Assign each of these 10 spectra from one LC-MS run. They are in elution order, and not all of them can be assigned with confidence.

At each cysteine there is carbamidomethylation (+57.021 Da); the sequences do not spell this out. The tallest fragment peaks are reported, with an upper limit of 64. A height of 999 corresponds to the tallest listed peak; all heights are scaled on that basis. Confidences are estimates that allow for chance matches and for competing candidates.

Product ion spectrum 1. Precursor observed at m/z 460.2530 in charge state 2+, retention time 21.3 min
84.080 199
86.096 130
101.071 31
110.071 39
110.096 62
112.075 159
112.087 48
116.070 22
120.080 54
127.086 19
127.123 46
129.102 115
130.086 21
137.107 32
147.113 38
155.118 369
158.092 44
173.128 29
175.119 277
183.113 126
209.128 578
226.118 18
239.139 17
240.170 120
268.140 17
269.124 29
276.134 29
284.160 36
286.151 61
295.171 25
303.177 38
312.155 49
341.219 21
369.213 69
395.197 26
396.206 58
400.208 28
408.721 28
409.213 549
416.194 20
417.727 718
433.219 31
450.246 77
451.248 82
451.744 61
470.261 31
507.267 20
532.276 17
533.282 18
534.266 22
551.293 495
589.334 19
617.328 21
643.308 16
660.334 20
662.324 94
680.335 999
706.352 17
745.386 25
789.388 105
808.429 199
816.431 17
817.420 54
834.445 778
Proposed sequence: no reliable match
Precursor neutral mass: 918.491 Da

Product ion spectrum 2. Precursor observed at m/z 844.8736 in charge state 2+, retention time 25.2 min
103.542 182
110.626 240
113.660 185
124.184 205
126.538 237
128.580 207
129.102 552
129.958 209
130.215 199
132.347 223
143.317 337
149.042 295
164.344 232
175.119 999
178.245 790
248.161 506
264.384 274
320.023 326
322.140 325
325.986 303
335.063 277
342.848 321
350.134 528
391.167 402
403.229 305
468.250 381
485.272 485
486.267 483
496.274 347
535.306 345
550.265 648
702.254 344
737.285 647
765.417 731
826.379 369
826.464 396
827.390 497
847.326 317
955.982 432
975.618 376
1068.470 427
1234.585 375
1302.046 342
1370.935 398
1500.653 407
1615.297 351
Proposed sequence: not identified
Precursor neutral mass: 1687.733 Da

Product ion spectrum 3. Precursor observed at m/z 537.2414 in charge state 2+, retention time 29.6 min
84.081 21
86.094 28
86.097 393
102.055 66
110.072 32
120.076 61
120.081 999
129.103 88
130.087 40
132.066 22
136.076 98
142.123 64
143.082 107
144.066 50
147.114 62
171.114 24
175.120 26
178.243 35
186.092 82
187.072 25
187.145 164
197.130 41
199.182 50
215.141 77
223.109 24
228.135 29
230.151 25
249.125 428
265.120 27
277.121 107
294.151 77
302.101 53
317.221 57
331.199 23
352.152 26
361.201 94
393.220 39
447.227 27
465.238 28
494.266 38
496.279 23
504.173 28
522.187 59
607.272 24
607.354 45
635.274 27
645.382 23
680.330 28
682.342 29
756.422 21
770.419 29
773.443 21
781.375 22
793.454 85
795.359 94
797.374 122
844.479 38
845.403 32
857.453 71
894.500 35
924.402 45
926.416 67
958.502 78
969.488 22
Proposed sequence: none found
Precursor neutral mass: 1072.468 Da

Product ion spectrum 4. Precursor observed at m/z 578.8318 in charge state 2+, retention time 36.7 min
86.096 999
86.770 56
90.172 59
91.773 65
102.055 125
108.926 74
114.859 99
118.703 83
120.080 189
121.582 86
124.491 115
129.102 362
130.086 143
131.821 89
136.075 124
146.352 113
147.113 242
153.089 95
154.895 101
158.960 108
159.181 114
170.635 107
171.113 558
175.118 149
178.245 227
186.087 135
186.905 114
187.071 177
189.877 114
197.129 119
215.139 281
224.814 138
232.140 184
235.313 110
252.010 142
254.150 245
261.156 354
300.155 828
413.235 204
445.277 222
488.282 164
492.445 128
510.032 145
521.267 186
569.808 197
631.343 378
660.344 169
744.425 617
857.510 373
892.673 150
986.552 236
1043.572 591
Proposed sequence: IADLLEVDIR
Chance of being right: 85%
Calculated mass: 1155.6499 Da | Precursor neutral mass: 1155.649 Da
Assigned peaks: L/I immonium at 86.096, E immonium at 102.055, y1 at 175.118, b3 at 300.155, b4 at 413.235, y5 at 631.343, y6 at 744.425, y7 at 857.510, y9 at 1043.572

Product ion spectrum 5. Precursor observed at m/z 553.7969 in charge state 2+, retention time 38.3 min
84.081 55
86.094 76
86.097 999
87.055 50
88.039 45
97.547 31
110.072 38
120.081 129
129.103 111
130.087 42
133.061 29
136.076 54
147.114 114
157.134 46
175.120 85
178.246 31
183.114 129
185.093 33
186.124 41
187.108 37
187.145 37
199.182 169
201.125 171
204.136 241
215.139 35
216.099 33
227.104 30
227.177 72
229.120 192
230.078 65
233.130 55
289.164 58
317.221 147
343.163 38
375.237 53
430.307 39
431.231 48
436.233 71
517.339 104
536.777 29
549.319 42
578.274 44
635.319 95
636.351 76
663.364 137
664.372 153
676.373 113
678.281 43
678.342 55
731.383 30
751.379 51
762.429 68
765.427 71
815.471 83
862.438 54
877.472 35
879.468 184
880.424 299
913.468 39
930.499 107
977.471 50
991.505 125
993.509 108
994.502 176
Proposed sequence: ILEDNFSLR
Chance of being right: 90%
Calculated mass: 1105.5768 Da | Precursor neutral mass: 1105.579 Da
Assigned peaks: L/I immonium at 86.097, N immonium at 87.055, D immonium at 88.039, F immonium at 120.081, y1 at 175.120, a2 at 199.182, b2 at 227.177, y3 at 375.237, y5 at 636.351, y6 at 751.379, y7 at 880.424, y8 at 993.509

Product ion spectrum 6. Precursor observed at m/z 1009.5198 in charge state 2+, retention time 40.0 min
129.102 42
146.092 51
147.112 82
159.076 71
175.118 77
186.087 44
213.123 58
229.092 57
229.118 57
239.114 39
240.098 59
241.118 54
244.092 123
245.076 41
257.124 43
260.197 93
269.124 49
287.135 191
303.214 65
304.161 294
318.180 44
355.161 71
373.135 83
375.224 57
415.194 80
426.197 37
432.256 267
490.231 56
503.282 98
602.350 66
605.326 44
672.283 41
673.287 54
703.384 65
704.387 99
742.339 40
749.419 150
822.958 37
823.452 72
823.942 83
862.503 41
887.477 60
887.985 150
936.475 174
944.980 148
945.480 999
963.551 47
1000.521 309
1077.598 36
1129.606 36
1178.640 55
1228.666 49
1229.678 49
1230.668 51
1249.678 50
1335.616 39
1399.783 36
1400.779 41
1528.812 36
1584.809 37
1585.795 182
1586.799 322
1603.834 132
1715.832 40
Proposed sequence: no confident match
Precursor neutral mass: 2017.025 Da

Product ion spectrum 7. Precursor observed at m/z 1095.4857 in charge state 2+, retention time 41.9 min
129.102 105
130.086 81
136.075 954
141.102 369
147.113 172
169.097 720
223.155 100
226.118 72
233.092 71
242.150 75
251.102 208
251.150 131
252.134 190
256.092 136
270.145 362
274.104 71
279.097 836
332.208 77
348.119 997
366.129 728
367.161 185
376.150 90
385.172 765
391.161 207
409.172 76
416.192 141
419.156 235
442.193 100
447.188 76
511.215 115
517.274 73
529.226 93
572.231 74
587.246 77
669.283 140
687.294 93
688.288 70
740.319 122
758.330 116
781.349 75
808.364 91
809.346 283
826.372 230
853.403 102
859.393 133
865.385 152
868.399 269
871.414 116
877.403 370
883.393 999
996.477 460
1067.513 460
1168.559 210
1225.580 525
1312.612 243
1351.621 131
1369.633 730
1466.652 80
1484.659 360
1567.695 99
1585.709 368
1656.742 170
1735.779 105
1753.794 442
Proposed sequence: not identified
Precursor neutral mass: 2188.957 Da

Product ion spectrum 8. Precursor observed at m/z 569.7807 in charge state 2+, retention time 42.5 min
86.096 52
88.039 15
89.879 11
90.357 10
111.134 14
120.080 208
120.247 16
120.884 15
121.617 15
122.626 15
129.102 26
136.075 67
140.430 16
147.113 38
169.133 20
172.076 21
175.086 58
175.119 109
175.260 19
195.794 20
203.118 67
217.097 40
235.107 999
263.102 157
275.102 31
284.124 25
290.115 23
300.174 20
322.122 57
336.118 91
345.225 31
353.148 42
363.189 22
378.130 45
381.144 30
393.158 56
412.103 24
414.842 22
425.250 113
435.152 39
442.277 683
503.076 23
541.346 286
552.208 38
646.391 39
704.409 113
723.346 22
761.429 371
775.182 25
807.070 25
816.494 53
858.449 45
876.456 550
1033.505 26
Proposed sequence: no peptide assigned
Precursor neutral mass: 1137.547 Da

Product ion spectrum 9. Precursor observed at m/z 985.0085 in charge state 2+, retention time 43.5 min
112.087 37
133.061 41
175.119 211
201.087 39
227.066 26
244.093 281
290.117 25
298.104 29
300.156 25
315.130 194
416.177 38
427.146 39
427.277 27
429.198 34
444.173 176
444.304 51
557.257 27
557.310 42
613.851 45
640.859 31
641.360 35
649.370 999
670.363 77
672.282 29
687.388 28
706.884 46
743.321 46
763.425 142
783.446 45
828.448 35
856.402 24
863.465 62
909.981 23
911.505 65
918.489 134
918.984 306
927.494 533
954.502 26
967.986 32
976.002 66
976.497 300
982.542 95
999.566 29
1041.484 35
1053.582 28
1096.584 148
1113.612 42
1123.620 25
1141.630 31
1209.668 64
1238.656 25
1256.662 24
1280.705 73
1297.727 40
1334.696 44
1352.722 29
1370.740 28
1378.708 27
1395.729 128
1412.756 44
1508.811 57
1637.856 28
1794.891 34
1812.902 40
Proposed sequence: none found
Precursor neutral mass: 1968.002 Da

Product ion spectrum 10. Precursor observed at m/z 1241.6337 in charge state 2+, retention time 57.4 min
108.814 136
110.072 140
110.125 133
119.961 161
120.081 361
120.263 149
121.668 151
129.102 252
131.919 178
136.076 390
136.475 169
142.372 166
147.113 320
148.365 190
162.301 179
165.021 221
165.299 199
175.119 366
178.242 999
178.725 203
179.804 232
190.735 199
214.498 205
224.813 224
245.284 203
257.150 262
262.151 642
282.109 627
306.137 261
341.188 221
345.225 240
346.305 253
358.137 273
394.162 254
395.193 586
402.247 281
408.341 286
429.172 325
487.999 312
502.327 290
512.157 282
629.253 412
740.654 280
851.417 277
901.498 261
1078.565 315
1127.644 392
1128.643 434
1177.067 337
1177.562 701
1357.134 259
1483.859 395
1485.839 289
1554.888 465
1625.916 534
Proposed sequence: no peptide assigned
Precursor neutral mass: 2481.253 Da

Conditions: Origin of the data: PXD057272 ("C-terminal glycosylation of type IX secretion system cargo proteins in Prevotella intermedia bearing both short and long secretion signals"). Derived from Prevotella intermedia ATCC 25611 = DSM 20706. Sample details: strain: ATCC 25611; medium: brain-heart infusion and tryptic soy broth with hemin, vitamin K and cysteine; time: 24 h growth. Digestion enzyme: trypsin. Spectra were acquired on Orbitrap Fusion Lumos.